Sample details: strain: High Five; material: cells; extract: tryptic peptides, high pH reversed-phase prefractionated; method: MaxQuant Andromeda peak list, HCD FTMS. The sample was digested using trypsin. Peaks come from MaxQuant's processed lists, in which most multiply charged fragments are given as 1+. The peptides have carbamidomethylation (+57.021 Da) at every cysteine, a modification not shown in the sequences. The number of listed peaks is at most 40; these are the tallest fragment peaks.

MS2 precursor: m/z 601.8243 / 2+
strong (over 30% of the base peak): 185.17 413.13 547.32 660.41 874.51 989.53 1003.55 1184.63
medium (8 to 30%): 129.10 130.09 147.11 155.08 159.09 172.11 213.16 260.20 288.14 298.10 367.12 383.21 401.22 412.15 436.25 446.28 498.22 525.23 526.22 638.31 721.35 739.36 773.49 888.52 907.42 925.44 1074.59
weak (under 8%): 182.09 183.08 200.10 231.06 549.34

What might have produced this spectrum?
- QADDIITWLK 99%

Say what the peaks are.
147.11 y1
260.20 y2
446.28 y3
547.32 y4
660.41 y5
773.49 y6
888.52 y7
1003.55 y8
1074.59 y9
200.10 b2
129.10 y1-H2O
130.09 y1-NH3
436.25 y7-NH3 2+
182.09 b2-H2O
183.08 b2-NH3
298.10 b3-NH3
412.15 b4-H2O
413.13 b4-NH3
525.23 b5-H2O
526.22 b5-NH3
638.31 b6-H2O
739.36 b7-H2O
925.44 b8-H2O
172.11 a2
231.06 int(DD)
288.14 int(TW)
383.21 int(ITW-H2O)
401.22 int(ITW)
159.09 imm. W

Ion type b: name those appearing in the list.
b2.